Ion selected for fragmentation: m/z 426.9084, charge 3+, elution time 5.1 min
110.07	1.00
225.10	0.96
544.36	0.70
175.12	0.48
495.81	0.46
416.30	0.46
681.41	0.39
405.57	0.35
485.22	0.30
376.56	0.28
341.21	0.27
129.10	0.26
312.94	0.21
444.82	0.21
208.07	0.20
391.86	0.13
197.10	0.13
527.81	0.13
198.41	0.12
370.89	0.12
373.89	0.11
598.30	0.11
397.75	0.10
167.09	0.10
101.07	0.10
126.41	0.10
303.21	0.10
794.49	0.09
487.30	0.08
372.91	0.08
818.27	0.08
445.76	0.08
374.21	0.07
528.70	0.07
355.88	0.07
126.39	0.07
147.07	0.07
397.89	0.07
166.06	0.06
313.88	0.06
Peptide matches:
1. SHM[+15.9949]LIHQLKR [99%]
Modifications: oxidation on M3; Share of listed intensity explained: 70%; Protein match: SAM-dependent MTase RsmB/NOP-type domain-containing protein (SMACR_01688, A0A8S9A375); Residues: 285-294; Observed mass: 1277.703 Da
Peak labels: [(101.07, "imm. Q"), (110.07, "imm. H"), (175.12, "y1"), (197.10, "a2"), (225.10, "b2"), (303.21, "y2"), (341.21, "y5++"), (374.21, "int(M[+15.9949]LI)"), (397.75, "y6++"), (405.57, "precursor-CH4SO+++"), (416.30, "y3"), (485.22, "b4"), (495.81, "y8-CH4SO++"), (527.81, "y8++"), (544.36, "y4"), (598.30, "b5"), (681.41, "y5"), (794.49, "y6")]

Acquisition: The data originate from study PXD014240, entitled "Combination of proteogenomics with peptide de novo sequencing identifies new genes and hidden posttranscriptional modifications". Sample from Sordaria macrospora. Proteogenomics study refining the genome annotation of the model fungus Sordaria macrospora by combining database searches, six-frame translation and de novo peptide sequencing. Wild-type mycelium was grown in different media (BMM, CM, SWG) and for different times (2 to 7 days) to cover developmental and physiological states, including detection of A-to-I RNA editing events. Sample conditions: strain: R19027 (wild type); genotype: wild type; genome: PRJNA391581; material: mycelium; time: 7 days; medium: BMM liquid medium; method: trypsin digestion, pH 8. Cleavage enzyme: trypsin.